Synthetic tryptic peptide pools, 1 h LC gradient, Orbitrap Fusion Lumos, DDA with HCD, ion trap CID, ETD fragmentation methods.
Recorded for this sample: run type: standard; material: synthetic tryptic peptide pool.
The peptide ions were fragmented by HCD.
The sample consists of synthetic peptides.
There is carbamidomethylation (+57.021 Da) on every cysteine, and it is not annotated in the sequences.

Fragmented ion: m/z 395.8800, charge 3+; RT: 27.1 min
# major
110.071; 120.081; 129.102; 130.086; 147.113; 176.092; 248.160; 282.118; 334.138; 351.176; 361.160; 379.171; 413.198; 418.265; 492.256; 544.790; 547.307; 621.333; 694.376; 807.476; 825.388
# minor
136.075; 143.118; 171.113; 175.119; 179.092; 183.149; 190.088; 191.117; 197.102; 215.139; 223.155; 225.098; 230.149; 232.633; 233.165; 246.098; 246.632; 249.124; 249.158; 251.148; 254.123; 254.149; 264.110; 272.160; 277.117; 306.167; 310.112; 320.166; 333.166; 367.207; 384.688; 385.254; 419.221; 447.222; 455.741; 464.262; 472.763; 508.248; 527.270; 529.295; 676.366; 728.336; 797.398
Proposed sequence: PGSHIFEGITK [99%]
Mods: none
Formula: C54H84N14O16
Calculated monoisotopic mass: 1184.6190 Da
Precursor mass error: -0.7 ppm
Backbone bonds with an ion: 9 of 10
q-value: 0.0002
Residues whose order the peaks leave open: G2-S3
What each peak is: y1+ (147.113) | y2+ (248.160) | y4+ (418.265) | y5+ (547.307) | y6+ (694.376) | y8++ (472.763) | y10++ (544.790) | b4+ (379.171) | b4++ (190.088) | b5+ (492.256) | b5++ (246.632) | b6++ (320.166) | b7++ (384.688) | b8+ (825.388) | b8++ (413.198) | y1-H2O+ (129.102) | y1-NH3+ (130.086) | y2-H2O+ (230.149) | y5-H2O+ (529.295) | y6-H2O+ (676.366) | b4-H2O+ (361.160) | a4+ (351.176) | a5+ (464.262) | a8+ (797.398) | int GI-CO (143.118) | int GI (171.113) | int SH-CO (197.102) | int IT (215.139) | int HI-CO (223.155) | int SH (225.098) | int FE-CO (249.124) | int HI (251.148) | int GIT-H2O (254.149) | int GSH-H2O (264.110) | int GIT (272.160) | int FE (277.117) | int GSH (282.118) | int FEG (334.138) | int IFEG (447.222) | imm(H) (110.071) | imm(F) (120.081) | y2+ iso1 (249.158)